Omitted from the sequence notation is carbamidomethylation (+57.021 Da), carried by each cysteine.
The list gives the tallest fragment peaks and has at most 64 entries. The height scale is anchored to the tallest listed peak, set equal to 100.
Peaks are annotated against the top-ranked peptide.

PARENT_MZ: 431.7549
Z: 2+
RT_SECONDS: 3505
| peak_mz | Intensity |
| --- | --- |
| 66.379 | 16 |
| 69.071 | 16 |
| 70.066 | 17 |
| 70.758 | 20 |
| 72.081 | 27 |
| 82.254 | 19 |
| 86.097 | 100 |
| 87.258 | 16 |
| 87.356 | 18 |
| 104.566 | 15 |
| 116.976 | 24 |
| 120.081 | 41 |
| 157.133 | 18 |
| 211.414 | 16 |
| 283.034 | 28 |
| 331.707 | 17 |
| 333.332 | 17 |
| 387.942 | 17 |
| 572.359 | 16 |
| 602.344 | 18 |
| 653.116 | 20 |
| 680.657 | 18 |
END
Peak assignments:
| m/z | ion |
|---|---|
| 602.344 | b(5) |
| 72.081 | imm. V |
| 86.097 | imm. L/I |
| 120.081 | imm. F |
Candidate peptides:
1. IFEVINK, low, 60%

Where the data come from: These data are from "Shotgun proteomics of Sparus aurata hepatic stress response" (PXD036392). Sample species: Sparus aurata. The sample: material: liver; trial: net handling; time: 45 days. The enzyme used for digestion was trypsin. Acquisition was done on Q Exactive.